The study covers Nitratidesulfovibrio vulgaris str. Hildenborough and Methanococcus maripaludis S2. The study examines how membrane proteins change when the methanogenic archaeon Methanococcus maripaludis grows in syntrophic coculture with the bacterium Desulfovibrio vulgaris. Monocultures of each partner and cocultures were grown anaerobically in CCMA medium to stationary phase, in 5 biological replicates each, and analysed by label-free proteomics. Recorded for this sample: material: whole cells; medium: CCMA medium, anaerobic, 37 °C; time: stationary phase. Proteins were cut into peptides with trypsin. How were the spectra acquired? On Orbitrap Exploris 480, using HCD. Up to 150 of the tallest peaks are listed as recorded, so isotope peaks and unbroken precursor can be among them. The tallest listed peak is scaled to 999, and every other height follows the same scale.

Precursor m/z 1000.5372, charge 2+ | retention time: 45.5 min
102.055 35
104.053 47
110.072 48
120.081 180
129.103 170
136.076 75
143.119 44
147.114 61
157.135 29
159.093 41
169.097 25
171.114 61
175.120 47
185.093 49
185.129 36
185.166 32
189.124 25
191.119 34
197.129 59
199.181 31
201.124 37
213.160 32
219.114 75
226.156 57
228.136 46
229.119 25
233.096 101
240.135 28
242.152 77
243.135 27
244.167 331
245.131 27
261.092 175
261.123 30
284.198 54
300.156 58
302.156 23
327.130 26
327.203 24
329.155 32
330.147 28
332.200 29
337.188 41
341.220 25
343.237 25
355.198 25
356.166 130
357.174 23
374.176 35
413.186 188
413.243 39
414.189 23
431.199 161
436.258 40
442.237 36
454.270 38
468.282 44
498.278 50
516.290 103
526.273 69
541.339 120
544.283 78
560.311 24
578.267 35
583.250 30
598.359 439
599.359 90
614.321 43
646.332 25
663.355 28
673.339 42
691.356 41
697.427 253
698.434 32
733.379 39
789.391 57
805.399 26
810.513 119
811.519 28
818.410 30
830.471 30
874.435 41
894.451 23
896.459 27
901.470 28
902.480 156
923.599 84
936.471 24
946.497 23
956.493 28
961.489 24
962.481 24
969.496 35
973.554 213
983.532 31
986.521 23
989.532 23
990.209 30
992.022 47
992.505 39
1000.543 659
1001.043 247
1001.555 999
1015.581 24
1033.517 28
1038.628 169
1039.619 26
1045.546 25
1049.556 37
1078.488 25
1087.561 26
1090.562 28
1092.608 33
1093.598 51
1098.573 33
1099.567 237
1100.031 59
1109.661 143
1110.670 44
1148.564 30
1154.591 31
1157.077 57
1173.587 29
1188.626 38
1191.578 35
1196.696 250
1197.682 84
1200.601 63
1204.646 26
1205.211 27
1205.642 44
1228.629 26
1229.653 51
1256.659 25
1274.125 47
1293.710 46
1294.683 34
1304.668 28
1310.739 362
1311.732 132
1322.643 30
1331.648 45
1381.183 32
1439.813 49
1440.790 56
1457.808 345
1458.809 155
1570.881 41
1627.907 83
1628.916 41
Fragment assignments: no ion series assigned
Top candidate: no peptide assigned
Precursor neutral mass: 1999.060 Da